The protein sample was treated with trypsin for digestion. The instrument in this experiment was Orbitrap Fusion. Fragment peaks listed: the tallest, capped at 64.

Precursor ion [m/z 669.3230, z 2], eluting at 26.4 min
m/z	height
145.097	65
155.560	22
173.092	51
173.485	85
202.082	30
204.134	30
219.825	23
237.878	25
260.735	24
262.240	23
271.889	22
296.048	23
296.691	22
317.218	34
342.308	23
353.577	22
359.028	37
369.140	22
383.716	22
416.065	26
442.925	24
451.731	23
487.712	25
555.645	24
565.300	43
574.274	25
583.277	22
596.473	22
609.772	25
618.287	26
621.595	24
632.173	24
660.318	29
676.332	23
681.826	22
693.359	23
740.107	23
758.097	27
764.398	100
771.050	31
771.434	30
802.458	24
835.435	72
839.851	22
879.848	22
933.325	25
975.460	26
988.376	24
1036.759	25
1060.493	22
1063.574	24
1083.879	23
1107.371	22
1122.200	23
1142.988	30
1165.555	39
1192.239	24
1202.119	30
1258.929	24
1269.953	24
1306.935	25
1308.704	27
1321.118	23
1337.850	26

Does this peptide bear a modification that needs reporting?
Yep: oxidation on M10.

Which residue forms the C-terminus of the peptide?
K (lysine).

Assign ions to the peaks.
764.40 (y7), 835.44 (y8), 145.10 (a2), 173.09 (b2), 565.30 (y5), 1165.56 (y11), 317.22 (y3), 204.13 (y2), 771.43 (y8-CH4SO), 660.32 (prec-H2O++), 574.27 (y11-H2O++), 693.36 (y6), 676.33 (y6-NH3), 583.28 (y11++)

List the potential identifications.
- TASNEAAQTM(+15.99)IGK: very high, 99%

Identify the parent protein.
eIF-4F 25 kDa subunit (CHLRE_03g199900v5, A8IXR5), residues 156 to 168.